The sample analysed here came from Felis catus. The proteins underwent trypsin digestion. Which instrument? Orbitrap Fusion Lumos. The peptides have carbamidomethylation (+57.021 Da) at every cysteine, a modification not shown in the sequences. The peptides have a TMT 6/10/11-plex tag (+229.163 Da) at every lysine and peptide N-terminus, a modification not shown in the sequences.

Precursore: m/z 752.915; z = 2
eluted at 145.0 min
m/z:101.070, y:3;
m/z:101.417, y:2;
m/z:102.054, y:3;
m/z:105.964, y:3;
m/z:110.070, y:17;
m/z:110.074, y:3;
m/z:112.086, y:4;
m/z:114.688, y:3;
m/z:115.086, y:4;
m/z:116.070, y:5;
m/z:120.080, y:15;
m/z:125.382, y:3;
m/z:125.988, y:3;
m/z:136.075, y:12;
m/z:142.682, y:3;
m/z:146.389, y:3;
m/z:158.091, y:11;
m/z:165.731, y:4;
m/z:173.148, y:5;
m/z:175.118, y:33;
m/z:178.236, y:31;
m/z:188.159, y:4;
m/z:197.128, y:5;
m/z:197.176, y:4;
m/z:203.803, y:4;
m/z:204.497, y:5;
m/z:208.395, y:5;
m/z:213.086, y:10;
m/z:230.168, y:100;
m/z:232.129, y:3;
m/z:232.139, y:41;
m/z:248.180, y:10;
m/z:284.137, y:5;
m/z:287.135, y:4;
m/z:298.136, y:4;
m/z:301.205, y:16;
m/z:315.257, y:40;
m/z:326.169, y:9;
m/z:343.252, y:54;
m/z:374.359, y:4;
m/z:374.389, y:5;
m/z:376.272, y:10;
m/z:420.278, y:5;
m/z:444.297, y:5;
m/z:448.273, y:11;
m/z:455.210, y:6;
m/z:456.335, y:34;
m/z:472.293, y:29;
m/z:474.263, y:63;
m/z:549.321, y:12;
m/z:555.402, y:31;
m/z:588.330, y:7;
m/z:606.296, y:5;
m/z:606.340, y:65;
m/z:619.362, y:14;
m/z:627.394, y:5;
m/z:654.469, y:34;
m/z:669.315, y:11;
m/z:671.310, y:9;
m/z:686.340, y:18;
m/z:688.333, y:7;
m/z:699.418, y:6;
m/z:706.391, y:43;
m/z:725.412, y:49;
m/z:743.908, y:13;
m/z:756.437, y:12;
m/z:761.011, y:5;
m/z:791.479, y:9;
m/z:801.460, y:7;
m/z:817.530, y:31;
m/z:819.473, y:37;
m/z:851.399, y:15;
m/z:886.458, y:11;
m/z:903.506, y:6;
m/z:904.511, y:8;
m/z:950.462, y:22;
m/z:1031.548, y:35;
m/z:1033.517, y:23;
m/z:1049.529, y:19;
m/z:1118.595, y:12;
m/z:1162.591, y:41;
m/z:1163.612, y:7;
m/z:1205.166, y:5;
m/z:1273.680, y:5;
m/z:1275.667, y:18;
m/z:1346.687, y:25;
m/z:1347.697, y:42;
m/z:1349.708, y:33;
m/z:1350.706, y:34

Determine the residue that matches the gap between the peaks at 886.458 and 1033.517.
The step is 147.059; phenylalanine (F) has residue mass 147.068 and matches it.

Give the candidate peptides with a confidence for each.
- IEFSLPDLEGR, probability 99%

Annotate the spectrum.
mz,ion
230.168,intact tag
474.263,y4
343.252,b1
706.391,b4
232.139,y2
315.257,a1
819.473,b5
1031.548,b7
175.118,y1
472.293,b2
1033.517,y9
686.340,y6
120.080,imm. F
619.362,b3
743.908,parent-18^2
158.091,y1-17
886.458,y8
669.315,y6-17
326.169,int LPD
791.479,a5
801.460,b5-18
455.210,int PDLE
1273.680,b9
444.297,a2
112.086,imm. R-17
102.054,imm. E